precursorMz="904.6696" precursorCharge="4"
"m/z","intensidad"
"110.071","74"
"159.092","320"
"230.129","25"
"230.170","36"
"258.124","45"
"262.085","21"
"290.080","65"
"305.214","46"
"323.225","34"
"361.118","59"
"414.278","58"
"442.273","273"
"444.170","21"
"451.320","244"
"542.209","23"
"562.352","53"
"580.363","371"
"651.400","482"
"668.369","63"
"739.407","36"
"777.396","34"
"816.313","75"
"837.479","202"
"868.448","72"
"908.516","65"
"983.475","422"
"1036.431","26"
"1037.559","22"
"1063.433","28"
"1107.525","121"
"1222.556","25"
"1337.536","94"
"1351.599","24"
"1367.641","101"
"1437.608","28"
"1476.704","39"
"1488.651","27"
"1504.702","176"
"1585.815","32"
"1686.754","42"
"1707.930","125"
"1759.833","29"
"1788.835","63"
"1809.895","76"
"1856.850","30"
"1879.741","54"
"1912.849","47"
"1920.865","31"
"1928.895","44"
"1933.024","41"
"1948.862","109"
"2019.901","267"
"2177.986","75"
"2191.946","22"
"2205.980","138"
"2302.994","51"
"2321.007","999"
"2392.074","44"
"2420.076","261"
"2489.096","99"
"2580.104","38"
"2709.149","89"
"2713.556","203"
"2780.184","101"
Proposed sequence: [TMTpro]-HPEAEDPSAEHPWC[Carbamidomethyl]AWDVC[Carbamidomethyl]EAWAEK[TMTpro]
Certainty: very high, 99%
Close rivals: nothing close
Chemical formula: C148[13C]14H229N37[15N]4O49S2
Intensity explained: 49%
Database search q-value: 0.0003
Protein: Guanine nucleotide-binding protein-like 1 (Gnl1, Q6MG06)
Measured neutral mass: 3614.649 Da
Residues the ladder does not order: P2-E3, P7-E10, P12-C19
Assigned peaks: H immonium 110.071 | W immonium 159.092 | internal AW-CO 230.129 | internal AW 258.124 | internal C[Carbamidomethyl]E-CO 262.085 | internal C[Carbamidomethyl]E 290.080 | intact tag 305.214 | internal C[Carbamidomethyl]EA 361.118 | a1 414.278 | b1 442.273 | internal PWC[Carbamidomethyl] 444.170 | y1 451.320 | internal PEAED 542.209 | y2-H2O 562.352 | y2 580.363 | y3 651.400 | b3 668.369 | b4 739.407 | internal PWC[Carbamidomethyl]AWD 816.313 | y4 837.479 | b5 868.448 | y5 908.516 | b6 983.475 | y6 1037.559 | b10 1367.641 | a11 1476.704 | b11 1504.702

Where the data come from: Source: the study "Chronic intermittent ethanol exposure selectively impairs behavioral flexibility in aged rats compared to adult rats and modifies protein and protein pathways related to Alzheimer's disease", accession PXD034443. The sample was sourced from Rattus norvegicus. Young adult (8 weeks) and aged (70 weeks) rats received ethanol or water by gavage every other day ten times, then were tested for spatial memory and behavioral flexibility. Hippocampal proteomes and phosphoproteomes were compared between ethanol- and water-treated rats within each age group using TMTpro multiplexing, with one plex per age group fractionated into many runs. Recorded for this sample: material: hippocampus; time: young adult (8 weeks old at start); tmt mix: ethanol gavage and water gavage rats; fraction: 15. Peptides were generated by digestion with trypsin. Which instrument? Q Exactive HF.